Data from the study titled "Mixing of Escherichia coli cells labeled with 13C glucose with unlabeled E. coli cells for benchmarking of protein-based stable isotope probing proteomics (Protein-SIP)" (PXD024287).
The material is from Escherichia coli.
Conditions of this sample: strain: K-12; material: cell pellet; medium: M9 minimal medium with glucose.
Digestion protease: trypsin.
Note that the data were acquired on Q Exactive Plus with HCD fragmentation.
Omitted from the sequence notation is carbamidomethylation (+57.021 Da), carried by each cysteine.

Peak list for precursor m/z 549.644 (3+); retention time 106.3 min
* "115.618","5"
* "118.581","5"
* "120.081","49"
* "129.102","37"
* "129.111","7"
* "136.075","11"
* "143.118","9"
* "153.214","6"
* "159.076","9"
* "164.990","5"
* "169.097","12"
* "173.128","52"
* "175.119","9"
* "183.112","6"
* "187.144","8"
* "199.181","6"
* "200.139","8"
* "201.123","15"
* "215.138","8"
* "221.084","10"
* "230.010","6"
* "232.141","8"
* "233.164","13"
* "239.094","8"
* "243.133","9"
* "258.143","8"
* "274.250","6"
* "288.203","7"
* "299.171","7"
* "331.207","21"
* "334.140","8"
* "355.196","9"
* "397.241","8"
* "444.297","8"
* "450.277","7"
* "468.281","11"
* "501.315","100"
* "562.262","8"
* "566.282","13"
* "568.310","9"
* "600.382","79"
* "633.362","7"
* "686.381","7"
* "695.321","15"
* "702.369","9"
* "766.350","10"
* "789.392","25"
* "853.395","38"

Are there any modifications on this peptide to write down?
Negative.

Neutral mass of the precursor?
1645.910 Da, obtained as 3 × (m/z − 1.00728).

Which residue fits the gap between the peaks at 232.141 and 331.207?
Gap 99.066: valine (V), residue mass 99.068.

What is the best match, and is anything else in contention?
TVTLAFDEGIVGLVGR
Confidence: 99%

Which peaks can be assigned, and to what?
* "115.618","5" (?)
* "118.581","5" (?)
* "120.081","49" (imm. F)
* "129.102","37" (?)
* "129.111","7" (?)
* "136.075","11" (?)
* "143.118","9" (?)
* "153.214","6" (?)
* "159.076","9" (?)
* "164.990","5" (?)
* "169.097","12" (?)
* "173.128","52" (a2)
* "175.119","9" (y1)
* "183.112","6" (b2-H2O)
* "187.144","8" (internal TL-CO)
* "199.181","6" (?)
* "200.139","8" (?)
* "201.123","15" (b2)
* "215.138","8" (internal TL)
* "221.084","10" (?)
* "230.010","6" (?)
* "232.141","8" (y2)
* "233.164","13" (?)
* "239.094","8" (?)
* "243.133","9" (?)
* "258.143","8" (?)
* "274.250","6" (?)
* "288.203","7" (?)
* "299.171","7" (?)
* "331.207","21" (y3)
* "334.140","8" (internal AFD)
* "355.196","9" (?)
* "397.241","8" (b4-H2O)
* "444.297","8" (y4)
* "450.277","7" (?)
* "468.281","11" (b5-H2O)
* "501.315","100" (y5)
* "562.262","8" (?)
* "566.282","13" (?)
* "568.310","9" (?)
* "600.382","79" (y6)
* "633.362","7" (b6)
* "686.381","7" (?)
* "695.321","15" (?)
* "702.369","9" (?)
* "766.350","10" (?)
* "789.392","25" (?)
* "853.395","38" (?)